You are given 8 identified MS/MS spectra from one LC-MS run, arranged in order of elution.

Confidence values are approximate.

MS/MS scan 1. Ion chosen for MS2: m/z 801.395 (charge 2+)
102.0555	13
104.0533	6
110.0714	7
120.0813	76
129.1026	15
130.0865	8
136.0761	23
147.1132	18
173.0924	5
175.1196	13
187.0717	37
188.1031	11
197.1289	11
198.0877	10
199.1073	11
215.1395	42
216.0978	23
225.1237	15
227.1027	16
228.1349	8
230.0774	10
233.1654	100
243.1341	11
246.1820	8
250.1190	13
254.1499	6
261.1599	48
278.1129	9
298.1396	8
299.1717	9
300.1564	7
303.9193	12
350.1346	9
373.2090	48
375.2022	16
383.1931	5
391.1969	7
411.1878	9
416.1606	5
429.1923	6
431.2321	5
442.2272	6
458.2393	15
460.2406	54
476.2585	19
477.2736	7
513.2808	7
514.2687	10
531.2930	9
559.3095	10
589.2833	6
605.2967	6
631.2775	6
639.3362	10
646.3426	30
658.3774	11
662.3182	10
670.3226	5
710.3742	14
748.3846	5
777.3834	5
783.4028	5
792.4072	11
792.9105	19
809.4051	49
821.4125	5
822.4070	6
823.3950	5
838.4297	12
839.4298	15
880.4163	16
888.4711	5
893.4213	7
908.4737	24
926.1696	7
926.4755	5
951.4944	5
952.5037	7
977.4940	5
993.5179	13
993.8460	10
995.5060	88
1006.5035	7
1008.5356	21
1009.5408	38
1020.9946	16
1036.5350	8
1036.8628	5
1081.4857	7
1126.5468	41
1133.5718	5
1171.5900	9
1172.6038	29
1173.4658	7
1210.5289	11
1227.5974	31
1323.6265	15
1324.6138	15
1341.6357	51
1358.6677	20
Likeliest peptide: FLNTMSVYSVSPEK
ID confidence: firm
Fragment ions: {"233.1654": "a2", "995.5060": "y9", "120.0813": "immonium F", "460.2406": "y4", "1341.6357": "y12", "809.4051": "y7", "373.2090": "y3", "261.1599": "b2", "1126.5468": "y10", "1227.5974": "y11", "646.3426": "y6", "908.4737": "y8", "136.0761": "immonium Y", "216.0978": "int(NT)", "147.1132": "y1", "227.1027": "int(PE)", "375.2022": "b3", "129.1026": "y1-H2O", "458.2393": "b4-H2O", "1324.6138": "y12-NH3", "1323.6265": "y12-H2O", "102.0555": "immonium E", "199.1073": "int(PE-CO)", "188.1031": "int(NT-CO)", "559.3095": "y5", "662.3182": "y12-H2O²⁺", "198.0877": "int(NT-H2O)", "130.0865": "y1-NH3", "228.1349": "int(LN)", "442.2272": "y4-H2O", "589.2833": "b5-H2O", "605.2967": "y11-H2O²⁺", "104.0533": "immonium M", "977.4940": "y9-H2O"}
Likely co-fragmented peptide: ELGEYGLQAYTEVK (2+, m/z 800.40): b2 243.1341, y2 246.1820, b3 300.1564, y5 639.3362, y6 710.3742, y7 838.4297, y9 1008.5356

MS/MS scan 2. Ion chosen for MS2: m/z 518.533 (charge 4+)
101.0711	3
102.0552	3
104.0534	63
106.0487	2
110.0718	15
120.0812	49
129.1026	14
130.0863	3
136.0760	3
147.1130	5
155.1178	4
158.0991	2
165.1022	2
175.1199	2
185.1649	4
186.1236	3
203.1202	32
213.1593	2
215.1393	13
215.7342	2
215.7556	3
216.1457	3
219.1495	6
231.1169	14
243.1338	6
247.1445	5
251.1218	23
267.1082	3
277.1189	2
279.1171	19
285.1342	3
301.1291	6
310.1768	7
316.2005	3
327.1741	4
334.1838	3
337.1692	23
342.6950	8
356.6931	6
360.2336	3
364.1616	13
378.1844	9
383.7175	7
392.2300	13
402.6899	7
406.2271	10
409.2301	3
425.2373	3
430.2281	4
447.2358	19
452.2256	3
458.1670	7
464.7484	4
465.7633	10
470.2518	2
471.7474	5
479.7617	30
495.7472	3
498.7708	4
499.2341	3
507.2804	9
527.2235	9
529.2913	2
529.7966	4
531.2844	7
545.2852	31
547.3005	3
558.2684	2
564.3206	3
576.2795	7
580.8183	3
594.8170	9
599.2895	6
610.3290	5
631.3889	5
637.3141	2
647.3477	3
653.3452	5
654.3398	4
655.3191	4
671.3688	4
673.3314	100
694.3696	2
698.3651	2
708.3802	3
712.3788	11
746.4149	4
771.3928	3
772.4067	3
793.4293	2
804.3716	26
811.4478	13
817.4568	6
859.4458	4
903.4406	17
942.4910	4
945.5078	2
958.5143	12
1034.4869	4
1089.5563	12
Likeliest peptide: LEGDLKDLELQADSAIKGR
ID confidence: good
Fragment ions: {"215.1393": "a2", "243.1338": "b2", "817.4568": "y8", "610.3290": "y17³⁺", "653.3452": "y18³⁺", "631.3889": "y6", "746.4149": "y7", "464.7484": "y9-NH3²⁺", "529.7966": "y10²⁺", "654.3398": "b12-H2O²⁺", "360.2336": "y3", "409.2301": "y8²⁺", "316.2005": "y6²⁺", "101.0711": "immonium Q", "102.0552": "immonium E", "708.3802": "y13²⁺", "771.3928": "b7", "175.1199": "y1", "945.5078": "y9"}

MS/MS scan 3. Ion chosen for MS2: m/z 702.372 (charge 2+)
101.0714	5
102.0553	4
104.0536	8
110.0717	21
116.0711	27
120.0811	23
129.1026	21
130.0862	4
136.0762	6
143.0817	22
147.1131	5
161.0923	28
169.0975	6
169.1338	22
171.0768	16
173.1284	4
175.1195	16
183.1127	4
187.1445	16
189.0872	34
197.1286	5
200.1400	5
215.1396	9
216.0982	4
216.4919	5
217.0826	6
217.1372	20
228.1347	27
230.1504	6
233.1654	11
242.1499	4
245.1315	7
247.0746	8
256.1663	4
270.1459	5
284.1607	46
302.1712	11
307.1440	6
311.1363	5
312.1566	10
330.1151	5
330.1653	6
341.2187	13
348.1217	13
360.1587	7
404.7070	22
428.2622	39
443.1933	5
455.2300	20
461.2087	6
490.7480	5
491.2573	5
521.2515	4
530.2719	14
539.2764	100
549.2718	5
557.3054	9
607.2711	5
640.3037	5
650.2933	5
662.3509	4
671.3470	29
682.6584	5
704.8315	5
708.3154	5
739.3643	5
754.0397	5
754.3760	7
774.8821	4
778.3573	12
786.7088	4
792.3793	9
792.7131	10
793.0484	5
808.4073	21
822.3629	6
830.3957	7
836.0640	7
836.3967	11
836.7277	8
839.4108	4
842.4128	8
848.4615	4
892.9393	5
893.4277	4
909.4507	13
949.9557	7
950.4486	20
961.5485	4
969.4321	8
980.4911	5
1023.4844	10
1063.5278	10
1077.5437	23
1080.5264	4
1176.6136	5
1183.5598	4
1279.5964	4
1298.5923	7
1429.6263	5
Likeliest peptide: INLLC[+57.0215]QIEIC[+57.0215]K
ID confidence: good
Fragment ions: {"228.1347": "b2", "129.1026": "y1-H2O", "950.4486": "y7", "341.2187": "b3", "1063.5278": "y8", "307.1440": "y2", "101.0714": "immonium Q", "147.1131": "y1", "1176.6136": "y9", "549.2718": "y4", "200.1400": "a2", "662.3509": "y5", "102.0553": "immonium E", "130.0862": "y1-NH3"}

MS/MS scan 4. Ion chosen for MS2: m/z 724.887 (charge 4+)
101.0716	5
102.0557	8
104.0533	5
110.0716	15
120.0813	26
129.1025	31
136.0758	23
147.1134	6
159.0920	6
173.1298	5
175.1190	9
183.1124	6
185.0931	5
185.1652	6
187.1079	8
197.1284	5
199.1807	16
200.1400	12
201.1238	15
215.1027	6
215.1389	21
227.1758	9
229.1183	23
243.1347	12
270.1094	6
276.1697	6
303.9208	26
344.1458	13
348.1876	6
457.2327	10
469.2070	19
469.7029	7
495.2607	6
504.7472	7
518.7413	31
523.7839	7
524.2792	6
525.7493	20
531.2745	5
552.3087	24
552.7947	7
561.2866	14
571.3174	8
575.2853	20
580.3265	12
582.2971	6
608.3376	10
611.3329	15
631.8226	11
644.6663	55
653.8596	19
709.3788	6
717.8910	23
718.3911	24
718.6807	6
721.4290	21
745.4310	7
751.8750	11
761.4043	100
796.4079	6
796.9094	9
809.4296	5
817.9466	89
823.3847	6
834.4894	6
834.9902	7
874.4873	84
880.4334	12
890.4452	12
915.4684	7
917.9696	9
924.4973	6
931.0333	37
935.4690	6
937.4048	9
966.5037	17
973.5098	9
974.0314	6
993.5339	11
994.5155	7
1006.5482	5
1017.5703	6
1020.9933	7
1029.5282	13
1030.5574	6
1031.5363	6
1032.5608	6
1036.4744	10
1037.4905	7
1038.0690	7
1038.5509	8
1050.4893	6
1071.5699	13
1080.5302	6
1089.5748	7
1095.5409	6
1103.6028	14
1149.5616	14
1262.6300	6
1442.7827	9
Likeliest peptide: HKYTYEDVLLLSQFIRPYGGMLPR
ID confidence: firm
Fragment ions: {"761.4043": "y13²⁺", "817.9466": "y14²⁺", "874.4873": "y15²⁺", "931.0333": "y16²⁺", "518.7413": "b8²⁺", "120.0813": "immonium F", "718.3911": "y12²⁺ 13C", "136.0758": "immonium Y", "717.8910": "y12²⁺", "575.2853": "b9²⁺", "469.2070": "b7²⁺", "653.8596": "y11²⁺", "199.1807": "int(LL-CO)", "110.0716": "immonium H", "201.1238": "int(LS)", "1149.5616": "b9", "344.1458": "int(EDV)", "1029.5282": "y9-NH3", "580.3265": "y10²⁺", "890.4452": "y8", "631.8226": "b10²⁺", "1036.4744": "b8", "457.2327": "int(EDVL)", "227.1758": "int(LL)", "937.4048": "b7", "175.1190": "y1", "102.0557": "immonium E", "187.1079": "int(DV-CO)", "523.7839": "y9²⁺", "1038.0690": "y18²⁺", "215.1027": "int(DV)", "1262.6300": "b10", "183.1124": "int(LS-H2O)", "709.3788": "y12-NH3²⁺", "101.0716": "immonium Q", "173.1298": "int(LS-CO)", "809.4296": "y14-NH3²⁺", "104.0533": "immonium M"}

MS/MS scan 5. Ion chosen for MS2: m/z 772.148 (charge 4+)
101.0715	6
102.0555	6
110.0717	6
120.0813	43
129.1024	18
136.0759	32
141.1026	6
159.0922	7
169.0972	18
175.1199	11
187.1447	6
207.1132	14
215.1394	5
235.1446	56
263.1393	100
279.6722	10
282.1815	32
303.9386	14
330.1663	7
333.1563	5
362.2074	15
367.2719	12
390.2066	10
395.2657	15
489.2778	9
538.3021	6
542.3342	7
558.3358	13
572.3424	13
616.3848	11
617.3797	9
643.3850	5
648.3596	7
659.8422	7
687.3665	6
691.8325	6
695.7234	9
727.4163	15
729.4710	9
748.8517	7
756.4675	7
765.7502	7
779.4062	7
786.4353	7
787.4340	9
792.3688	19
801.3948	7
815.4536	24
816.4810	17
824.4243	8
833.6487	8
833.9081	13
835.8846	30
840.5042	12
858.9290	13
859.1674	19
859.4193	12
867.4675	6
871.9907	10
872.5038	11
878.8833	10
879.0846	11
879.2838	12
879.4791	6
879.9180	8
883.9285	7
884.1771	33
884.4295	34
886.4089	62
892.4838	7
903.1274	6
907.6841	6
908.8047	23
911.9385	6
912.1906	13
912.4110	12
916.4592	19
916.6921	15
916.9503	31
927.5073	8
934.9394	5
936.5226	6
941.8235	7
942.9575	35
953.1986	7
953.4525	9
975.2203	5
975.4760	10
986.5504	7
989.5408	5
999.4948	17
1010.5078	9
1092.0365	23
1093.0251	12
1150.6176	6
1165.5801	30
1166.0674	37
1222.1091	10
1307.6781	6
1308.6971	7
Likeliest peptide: VYVPALIFGQLLTSSNYDDDEKKVTGGR
ID confidence: good
Fragment ions: {"263.1393": "b2", "886.4089": "y16²⁺", "235.1446": "a2", "120.0813": "immonium F", "942.9575": "y17²⁺", "282.1815": "int(PAL)", "136.0759": "immonium Y", "835.8846": "y15²⁺", "1165.5801": "y21²⁺", "1092.0365": "y20²⁺", "908.8047": "y25³⁺", "792.3688": "y14²⁺", "169.0972": "int(PA)", "999.4948": "y18²⁺", "362.2074": "b3", "395.2657": "int(PALI)", "175.1199": "y1", "1222.1091": "y22²⁺", "390.2066": "y4", "489.2778": "y5", "617.3797": "y6", "748.8517": "y13²⁺", "542.3342": "int(PALIF)", "941.8235": "y26³⁺", "756.4675": "b7", "101.0715": "immonium Q", "102.0555": "immonium E", "691.8325": "y12²⁺", "187.1447": "int(LT-CO)", "141.1026": "int(PA-CO)", "333.1563": "int(FGQ)", "989.5408": "y9", "215.1394": "int(LT)", "643.3850": "b6"}
Likely co-fragmented peptide: DIHTLAQLISAYSLVDPEKAK (3+, m/z 771.42): y5 572.3424, y6 687.3665, b7 779.4062, y7 786.4353, y9 986.5504

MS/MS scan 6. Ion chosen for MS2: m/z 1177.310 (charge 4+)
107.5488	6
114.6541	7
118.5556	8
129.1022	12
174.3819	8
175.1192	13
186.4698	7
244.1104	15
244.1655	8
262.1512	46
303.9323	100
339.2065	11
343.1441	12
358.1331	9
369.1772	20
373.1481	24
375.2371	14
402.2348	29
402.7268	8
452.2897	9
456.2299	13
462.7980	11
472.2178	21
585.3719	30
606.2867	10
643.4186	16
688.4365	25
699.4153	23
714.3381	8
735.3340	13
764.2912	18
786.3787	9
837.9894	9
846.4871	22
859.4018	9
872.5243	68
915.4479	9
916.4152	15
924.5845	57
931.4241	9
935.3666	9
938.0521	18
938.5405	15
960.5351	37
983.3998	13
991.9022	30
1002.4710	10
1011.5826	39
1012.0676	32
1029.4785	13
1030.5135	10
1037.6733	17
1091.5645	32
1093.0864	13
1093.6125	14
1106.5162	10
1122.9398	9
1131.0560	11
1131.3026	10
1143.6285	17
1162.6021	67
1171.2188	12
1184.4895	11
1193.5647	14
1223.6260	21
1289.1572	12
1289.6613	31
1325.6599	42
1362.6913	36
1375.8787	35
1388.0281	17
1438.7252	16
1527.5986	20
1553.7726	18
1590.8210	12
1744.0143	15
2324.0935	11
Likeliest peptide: NSKFEEC[+57.0215]C[+57.0215]QENTPMNIFMC[+57.0215]TYFMPAAEPLQLPAIKLPTGK
ID confidence: good
Fragment ions: {"872.5243": "y17²⁺", "924.5845": "y9", "1011.5826": "y19²⁺", "1362.6913": "y24²⁺", "1375.8787": "y13", "1289.6613": "y23²⁺ 13C", "991.9022": "b16²⁺", "402.2348": "y4", "688.4365": "y13²⁺", "1223.6260": "y22²⁺", "1527.5986": "b12", "369.1772": "int(PAAE)", "938.0521": "y18²⁺", "764.2912": "b12²⁺", "1143.6285": "y21²⁺", "1037.6733": "y10", "643.4186": "y6", "1744.0143": "y17", "735.3340": "b6", "983.3998": "b16-NH3²⁺", "1093.0864": "y20²⁺", "456.2299": "int(PMNI)", "1289.1572": "y23²⁺", "343.1441": "int(PMN)", "129.1022": "y1-H2O", "462.7980": "y9²⁺", "606.2867": "b5", "935.3666": "b15²⁺", "452.2897": "int(PLQL)"}

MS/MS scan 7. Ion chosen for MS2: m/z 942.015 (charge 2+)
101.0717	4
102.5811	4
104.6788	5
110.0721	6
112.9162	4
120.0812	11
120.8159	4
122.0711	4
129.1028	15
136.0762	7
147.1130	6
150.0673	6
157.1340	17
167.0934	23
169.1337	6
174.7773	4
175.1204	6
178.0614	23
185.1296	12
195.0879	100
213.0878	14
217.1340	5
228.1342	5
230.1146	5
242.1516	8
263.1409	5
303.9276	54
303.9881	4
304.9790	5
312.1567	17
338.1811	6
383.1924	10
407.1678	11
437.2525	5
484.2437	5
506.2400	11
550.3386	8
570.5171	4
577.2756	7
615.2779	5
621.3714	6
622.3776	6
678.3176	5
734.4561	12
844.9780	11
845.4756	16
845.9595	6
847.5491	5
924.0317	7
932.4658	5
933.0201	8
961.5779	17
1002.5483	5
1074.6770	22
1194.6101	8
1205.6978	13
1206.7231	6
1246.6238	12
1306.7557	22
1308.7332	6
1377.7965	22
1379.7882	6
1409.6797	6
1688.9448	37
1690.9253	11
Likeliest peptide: GHPDVATMLNILALVYR
ID confidence: firm
Fragment ions: {"195.0879": "b2", "1688.9448": "y15", "167.0934": "a2", "1306.7557": "y11", "1377.7965": "y12", "1074.6770": "y9", "312.1567": "int(PDV)", "157.1340": "int(LA-CO)", "961.5779": "y8", "845.4756": "y15²⁺ 13C", "213.0878": "int(PD)", "1205.6978": "y10", "185.1296": "int(LA)", "734.4561": "y6", "1690.9253": "b16-H2O", "844.9780": "y15²⁺", "407.1678": "b4", "506.2400": "b5", "383.1924": "int(PDVA)", "933.0201": "parent-H2O²⁺", "550.3386": "y4", "577.2756": "b6", "136.0762": "immonium Y", "110.0721": "immonium H", "175.1204": "y1", "621.3714": "y5", "845.9595": "b16-H2O²⁺", "338.1811": "y2", "847.5491": "y7", "263.1409": "int(VY)", "615.2779": "int(PDVATM)", "228.1342": "int(LN)", "678.3176": "b7", "484.2437": "int(PDVAT)", "437.2525": "y3"}

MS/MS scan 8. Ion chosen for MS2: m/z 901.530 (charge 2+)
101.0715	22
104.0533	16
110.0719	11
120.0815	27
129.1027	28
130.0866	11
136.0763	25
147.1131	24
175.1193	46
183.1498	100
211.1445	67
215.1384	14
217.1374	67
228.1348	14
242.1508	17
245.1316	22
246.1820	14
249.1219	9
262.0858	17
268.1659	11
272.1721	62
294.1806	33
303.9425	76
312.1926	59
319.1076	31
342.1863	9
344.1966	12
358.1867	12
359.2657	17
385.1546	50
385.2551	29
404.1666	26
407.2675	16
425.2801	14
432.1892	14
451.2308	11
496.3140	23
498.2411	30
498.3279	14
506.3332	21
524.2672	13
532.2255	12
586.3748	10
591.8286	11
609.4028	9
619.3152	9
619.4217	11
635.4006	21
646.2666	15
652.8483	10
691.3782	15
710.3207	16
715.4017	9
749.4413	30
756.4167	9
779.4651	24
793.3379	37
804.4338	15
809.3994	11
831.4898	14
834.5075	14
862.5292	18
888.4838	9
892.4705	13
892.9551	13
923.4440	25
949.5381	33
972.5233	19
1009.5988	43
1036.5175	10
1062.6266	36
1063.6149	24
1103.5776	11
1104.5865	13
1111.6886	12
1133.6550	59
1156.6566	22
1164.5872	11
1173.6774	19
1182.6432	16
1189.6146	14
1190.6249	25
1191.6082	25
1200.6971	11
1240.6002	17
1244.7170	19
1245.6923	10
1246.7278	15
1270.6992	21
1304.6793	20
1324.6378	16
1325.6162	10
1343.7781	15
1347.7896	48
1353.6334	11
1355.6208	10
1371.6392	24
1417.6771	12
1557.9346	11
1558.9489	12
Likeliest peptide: MIPITLALDNTLFLVK
ID confidence: firm
Fragment ions: {"217.1374": "a2", "1133.6550": "y10", "312.1926": "int(PIT)", "1347.7896": "y12", "1062.6266": "y9", "949.5381": "y8", "294.1806": "int(PIT-H2O)", "129.1027": "y1-H2O", "120.0815": "immonium F", "147.1131": "y1", "779.4651": "y14²⁺", "496.3140": "int(PITLA)", "245.1316": "b2", "506.3332": "y4", "359.2657": "y3", "104.0533": "immonium M", "1246.7278": "y11", "834.5075": "y7", "246.1820": "y2", "1558.9489": "y14 13C", "130.0866": "y1-NH3", "1557.9346": "y14", "619.4217": "y5", "342.1863": "b3"}

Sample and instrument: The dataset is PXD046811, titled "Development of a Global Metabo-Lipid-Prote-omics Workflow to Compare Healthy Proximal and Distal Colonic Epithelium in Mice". The sample under study is from Mus musculus. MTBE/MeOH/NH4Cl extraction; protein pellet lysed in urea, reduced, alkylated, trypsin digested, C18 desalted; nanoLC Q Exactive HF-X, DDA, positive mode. Conditions of this sample: genotype: wild type; health: healthy. The digest was prepared with trypsin. Instrument: Q Exactive HF-X (fragmentation by HCD).